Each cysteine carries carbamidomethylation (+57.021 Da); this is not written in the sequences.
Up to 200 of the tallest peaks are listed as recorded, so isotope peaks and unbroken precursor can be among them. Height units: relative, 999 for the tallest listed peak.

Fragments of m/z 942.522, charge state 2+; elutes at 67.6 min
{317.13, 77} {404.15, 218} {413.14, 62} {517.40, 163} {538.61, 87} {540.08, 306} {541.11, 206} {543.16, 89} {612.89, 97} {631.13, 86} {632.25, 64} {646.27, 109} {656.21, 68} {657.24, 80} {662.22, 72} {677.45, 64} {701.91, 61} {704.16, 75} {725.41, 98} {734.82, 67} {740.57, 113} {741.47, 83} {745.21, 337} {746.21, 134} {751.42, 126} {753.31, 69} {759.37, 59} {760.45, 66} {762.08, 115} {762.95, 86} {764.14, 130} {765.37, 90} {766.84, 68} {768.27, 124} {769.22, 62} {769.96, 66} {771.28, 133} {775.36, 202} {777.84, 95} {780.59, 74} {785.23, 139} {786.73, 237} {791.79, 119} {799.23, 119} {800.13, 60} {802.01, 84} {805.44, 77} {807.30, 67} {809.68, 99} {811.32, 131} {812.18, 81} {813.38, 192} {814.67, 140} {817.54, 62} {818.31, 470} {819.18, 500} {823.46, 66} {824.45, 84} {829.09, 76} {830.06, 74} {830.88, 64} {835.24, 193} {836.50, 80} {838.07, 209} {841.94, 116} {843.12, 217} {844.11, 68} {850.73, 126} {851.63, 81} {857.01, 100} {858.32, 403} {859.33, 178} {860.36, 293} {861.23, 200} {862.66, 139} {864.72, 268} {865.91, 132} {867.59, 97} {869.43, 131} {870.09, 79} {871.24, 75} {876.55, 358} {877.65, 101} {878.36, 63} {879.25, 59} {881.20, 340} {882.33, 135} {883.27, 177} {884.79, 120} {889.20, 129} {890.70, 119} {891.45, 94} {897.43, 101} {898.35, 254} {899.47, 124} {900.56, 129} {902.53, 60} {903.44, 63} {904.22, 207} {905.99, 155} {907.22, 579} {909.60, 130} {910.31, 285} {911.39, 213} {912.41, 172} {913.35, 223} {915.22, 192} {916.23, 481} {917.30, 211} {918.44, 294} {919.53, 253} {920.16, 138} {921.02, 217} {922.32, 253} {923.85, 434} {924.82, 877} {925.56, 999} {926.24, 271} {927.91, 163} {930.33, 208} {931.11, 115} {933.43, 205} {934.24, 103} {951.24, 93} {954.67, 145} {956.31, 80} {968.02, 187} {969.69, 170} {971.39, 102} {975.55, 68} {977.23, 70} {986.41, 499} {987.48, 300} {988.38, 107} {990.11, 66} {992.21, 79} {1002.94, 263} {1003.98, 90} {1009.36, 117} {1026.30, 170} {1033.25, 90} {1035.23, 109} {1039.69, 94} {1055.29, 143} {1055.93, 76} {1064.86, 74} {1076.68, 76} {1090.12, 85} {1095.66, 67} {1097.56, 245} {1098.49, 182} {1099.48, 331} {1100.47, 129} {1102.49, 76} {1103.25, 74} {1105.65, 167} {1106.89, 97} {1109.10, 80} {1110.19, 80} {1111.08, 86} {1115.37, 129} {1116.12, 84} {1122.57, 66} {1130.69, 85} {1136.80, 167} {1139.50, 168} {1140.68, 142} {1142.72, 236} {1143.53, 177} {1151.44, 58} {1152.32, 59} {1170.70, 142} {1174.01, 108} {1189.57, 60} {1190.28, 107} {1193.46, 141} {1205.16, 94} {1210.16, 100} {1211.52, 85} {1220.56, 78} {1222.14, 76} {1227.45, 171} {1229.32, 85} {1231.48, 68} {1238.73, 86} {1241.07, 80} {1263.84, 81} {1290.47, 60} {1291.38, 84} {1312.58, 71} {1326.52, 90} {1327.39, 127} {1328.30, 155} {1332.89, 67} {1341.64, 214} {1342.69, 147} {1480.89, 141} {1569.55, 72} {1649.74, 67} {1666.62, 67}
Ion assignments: y3 317.13; y4 404.15; y7 745.21; y8 858.32; y9 986.41; y10 1099.48; y12 1341.64; y16^2+ 907.22; b5 543.16; b6 657.24; b7 785.23; b8 898.35; b9 1026.30; b10 1139.50; b15 1666.62; b4-NH3 413.14; b7-NH3 768.27; b9-NH3 1009.36; b15-NH3 1649.74; p-H2O^2+ 933.43; y7 isotope 746.21; b7-NH3 isotope 769.22; y8 isotope 859.33; b8 isotope 899.47; y9 isotope 987.48; y10 isotope 1100.47; b10 isotope 1140.68; y12 isotope 1342.69
Best match: ALMNLNQIQLNNLSVAK, 99%
PTMs: none; Monoisotopic mass: 1883.0299 Da; Bond coverage: 10 of 16; Measured neutral mass: 1883.029 Da; Residues the ladder does not order: L2-L5, N11-L13, A16-K17

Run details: The proteins had been digested by trypsin. Fragment ions were generated by CID. Fragment tolerance: 0.5 m/z.